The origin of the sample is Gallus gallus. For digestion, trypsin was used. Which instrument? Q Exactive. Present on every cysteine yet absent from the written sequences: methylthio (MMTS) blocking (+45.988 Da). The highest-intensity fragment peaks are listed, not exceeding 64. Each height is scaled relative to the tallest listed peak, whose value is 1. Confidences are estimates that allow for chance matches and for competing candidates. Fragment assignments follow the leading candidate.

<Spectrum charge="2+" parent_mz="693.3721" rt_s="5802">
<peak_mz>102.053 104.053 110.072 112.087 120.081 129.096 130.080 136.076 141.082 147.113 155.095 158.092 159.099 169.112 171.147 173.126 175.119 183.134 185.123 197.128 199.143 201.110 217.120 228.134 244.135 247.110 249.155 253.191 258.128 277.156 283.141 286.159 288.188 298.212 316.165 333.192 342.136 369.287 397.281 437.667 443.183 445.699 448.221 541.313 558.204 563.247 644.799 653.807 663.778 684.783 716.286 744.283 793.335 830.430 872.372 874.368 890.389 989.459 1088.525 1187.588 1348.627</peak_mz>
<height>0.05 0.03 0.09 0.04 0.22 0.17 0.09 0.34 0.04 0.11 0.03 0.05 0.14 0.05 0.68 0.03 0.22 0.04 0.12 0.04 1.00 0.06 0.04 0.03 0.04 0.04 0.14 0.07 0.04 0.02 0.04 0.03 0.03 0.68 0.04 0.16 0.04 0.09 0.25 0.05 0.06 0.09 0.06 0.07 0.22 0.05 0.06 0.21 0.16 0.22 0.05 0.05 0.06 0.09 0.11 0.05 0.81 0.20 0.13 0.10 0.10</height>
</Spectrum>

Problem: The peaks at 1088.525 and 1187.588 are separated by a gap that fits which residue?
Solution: Subtraction gives 99.063, which matches the residue mass of valine (V) (99.068).

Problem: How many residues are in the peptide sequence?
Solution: Residue count: 12.

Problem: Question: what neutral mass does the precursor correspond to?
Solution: A neutral mass of 1384.730 Da follows from (m/z − 1.00728) × 2.

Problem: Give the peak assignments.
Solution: y1 +K at 147.11, y2 +W at 333.19, y3 +D at 448.22, y4 +D at 563.25, y6 +TE at 793.34, y7 +P at 890.39, y7^2 at 445.70, y8 +V at 989.46, y9 +V at 1088.53, y10 +V at 1187.59, b2 +VV at 199.14, b3 +V at 298.21, b4 +V at 397.28, y2-NH3 at 316.17, y7-H2O at 872.37, a2 at 171.15, a4 at 369.29, internal-VP at 197.13, internal-PTEDD at 558.20, internal-PTEDDW at 744.28

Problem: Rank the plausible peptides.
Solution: VVVVVPTEDDWK
Confidence in the match: firm

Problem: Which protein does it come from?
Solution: Nuclear calmodulin-binding protein (URP, Q9YHD2), residues 573 to 584.

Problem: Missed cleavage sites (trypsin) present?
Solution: Zero missed sites.

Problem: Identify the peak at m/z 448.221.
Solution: At m/z 448.221: y3, corresponding to the last 3 residues (DWK), charge 1+.